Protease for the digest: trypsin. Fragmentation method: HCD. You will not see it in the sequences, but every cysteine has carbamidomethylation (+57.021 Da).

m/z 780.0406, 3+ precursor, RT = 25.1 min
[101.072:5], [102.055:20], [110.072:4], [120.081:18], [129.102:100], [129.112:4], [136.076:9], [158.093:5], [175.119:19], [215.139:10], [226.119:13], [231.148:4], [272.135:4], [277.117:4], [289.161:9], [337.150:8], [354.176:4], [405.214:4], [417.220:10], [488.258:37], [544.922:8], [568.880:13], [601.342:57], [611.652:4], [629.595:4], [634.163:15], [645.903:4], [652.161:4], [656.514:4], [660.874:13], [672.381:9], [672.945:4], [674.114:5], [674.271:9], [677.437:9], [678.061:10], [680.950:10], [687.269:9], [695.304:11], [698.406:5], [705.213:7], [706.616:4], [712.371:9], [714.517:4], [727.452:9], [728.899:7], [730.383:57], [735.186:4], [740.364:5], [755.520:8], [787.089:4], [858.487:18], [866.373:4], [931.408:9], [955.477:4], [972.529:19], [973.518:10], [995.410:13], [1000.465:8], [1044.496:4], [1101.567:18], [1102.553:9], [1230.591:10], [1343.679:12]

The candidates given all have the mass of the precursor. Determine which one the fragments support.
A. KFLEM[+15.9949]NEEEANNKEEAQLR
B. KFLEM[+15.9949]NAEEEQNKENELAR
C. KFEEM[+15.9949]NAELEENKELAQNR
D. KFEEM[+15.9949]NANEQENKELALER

(C)

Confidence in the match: 99%
Matched peaks: 175.119 is y1+ | 289.161 is y2+ | 417.220 is y3+ | 488.258 is y4+ | 601.342 is y5+ | 730.383 is y6+ | 858.487 is y7+ | 972.529 is y8+ | 1101.567 is y9+ | 1343.679 is y11+ | 405.214 is b3+ | 866.373 is b7+ | 995.410 is b8+ | 158.093 is y1-NH3+ | 272.135 is y2-NH3+ | 712.371 is y6-H2O+ | 1044.496 is b9-CH4SO+ | 277.117 is internal-FE | 101.072 is imm(Q) | 102.055 is imm(E) | 120.081 is imm(F) | 129.112 is imm(R)